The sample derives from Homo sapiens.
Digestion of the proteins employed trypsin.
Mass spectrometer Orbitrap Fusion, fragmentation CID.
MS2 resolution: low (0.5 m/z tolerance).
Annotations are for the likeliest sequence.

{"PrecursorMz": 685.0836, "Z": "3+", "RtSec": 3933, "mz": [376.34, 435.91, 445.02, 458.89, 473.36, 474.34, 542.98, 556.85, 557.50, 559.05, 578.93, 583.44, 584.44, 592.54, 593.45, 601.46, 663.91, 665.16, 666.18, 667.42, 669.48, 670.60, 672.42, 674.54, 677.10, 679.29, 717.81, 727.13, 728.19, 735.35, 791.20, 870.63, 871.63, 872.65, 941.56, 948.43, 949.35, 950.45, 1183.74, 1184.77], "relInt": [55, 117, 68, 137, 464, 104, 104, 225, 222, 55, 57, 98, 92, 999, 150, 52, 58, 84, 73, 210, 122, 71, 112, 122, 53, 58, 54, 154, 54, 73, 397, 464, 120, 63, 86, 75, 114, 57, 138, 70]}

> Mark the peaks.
[(376.34, "y(1)"), (435.91, "y(6)^2+"), (458.89, "b(4)^2+"), (473.36, "y(2)"), (474.34, "y(2) iso1"), (556.85, "b(6)^2+"), (583.44, "y(3)-H2O or b(7)-H2O^2+"), (592.54, "b(7)^2+"), (601.46, "y(3)"), (672.42, "y(4)"), (679.29, "p-H2O^3+"), (727.13, "b(10)^2+"), (791.20, "b(11)^2+"), (870.63, "y(6)"), (871.63, "y(6) iso1"), (941.56, "y(7)"), (1183.74, "b(7)"), (1184.77, "b(7) iso1")]

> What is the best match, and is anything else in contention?
1. (tmt)-K(tmt)QNSPVAPTAQPK(tmt): 99%

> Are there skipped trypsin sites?
1 missed: after K1.

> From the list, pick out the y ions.
y1, y2, y3, y4, y6 and y7.

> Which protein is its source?
Coiled-coil and C2 domain-containing protein 1A (CC2D1A, Q6P1N0), residues 452 to 464.